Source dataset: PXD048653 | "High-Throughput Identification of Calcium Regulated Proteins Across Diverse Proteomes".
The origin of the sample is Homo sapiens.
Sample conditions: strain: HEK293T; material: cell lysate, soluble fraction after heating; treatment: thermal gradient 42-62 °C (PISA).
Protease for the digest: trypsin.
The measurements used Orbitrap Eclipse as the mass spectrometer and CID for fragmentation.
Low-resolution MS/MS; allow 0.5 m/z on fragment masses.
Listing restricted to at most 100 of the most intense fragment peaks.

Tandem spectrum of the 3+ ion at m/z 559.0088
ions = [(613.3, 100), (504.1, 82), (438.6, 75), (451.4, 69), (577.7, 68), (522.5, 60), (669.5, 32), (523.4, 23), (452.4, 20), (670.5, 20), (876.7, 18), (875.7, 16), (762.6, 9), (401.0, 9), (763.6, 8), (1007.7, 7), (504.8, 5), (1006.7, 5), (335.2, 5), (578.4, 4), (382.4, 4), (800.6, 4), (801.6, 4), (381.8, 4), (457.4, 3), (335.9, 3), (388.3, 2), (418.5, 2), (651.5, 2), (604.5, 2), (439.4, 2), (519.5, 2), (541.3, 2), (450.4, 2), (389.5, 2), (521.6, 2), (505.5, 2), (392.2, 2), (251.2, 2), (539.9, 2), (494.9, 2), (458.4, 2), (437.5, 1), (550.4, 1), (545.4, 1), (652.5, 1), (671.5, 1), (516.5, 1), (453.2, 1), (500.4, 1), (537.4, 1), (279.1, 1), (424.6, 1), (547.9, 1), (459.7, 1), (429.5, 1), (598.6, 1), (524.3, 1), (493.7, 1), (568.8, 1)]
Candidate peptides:
1. [TMTpro]-LTSGVLMFAK[TMTpro] [confident]
Modifications: a TMTpro tag on the N-terminus and a TMTpro tag on K10; Monoisotopic mass: 1674.0035 Da; Source protein: Pseudouridylate synthase RPUSD2 (RPUSD2, Q8IZ73); Protein positions: 276-285; Taxon: Homo sapiens; Precursor neutral mass: 1674.005 Da; Order taken from the database: S3-V5
Peak labels: 381.8 = b5++ | 401.0 = y4++ | 418.5 = b1 | 438.6 = b6++ | 451.4 = y1 | 452.4 = y1 iso1 | 457.4 = y5++ | 504.1 = b7++ | 519.5 = b2 | 522.5 = y2 | 523.4 = y2 iso1 | 577.7 = b8++ | 578.4 = a3 | 613.3 = b9++ | 651.5 = y3-H2O | 652.5 = y3-H2O iso1 | 669.5 = y3 | 762.6 = b5 | 800.6 = y4 | 875.7 = b6 | 1006.7 = b7